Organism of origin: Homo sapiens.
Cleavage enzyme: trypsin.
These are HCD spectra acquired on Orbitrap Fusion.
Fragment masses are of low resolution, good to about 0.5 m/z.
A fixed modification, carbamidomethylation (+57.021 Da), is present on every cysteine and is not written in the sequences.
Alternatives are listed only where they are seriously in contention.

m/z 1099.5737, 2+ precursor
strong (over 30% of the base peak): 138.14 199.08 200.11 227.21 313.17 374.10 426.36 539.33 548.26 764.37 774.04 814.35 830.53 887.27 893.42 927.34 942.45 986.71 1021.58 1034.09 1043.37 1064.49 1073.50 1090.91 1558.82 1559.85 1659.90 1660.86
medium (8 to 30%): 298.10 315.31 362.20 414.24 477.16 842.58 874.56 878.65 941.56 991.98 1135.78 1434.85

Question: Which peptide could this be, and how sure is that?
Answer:
1. ILAQITGTEHLKESEADNTK | 99%

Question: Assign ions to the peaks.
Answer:
a(2): 199.08
b(2): 227.21
b(3): 298.10
y(3): 362.20
b(4): 426.36
y(4): 477.16
b(5): 539.33
y(5): 548.26
y(7): 764.37
y(15)++: 830.53
y(16)++: 887.27
y(8): 893.42
b(9): 927.34
y(18)++: 986.71
y(9): 1021.58
y(19)++: 1043.37
b(10): 1064.49
precursor-H2O++: 1090.91
b(13): 1434.85
y(14): 1558.82
y(14) iso1: 1559.85
y(15): 1659.90
y(15) iso1: 1660.86

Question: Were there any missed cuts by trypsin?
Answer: 1 found, after K12.